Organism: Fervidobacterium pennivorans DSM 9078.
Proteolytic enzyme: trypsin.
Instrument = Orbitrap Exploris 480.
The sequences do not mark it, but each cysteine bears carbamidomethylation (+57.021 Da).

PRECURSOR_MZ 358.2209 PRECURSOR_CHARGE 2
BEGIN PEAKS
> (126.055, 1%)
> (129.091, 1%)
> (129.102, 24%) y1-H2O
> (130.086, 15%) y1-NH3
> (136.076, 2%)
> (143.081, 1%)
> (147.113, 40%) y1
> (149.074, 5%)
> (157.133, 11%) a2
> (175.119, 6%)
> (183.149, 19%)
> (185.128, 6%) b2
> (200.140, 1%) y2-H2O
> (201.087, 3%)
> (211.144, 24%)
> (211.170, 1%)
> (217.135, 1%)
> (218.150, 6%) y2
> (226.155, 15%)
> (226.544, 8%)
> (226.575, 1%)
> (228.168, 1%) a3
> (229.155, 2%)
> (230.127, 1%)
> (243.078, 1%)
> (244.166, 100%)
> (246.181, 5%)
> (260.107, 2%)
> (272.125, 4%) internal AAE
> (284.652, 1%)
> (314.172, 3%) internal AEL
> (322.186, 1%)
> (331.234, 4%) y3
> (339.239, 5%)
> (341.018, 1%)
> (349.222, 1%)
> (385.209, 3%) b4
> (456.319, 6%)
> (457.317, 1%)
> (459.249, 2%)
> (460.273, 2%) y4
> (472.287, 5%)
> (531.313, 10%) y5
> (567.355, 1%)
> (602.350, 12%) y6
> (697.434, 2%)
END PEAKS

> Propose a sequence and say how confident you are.
LAAELAK, probability 99%

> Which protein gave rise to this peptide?
Corrinoid adenosyltransferase (Ferpe_0369, H9UAG6), residues 66 to 72.

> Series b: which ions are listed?
b2 and b4.

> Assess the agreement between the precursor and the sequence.
The m/z should be 358.2211 in theory, so the error is -0.5 ppm.

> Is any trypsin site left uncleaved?
No, none.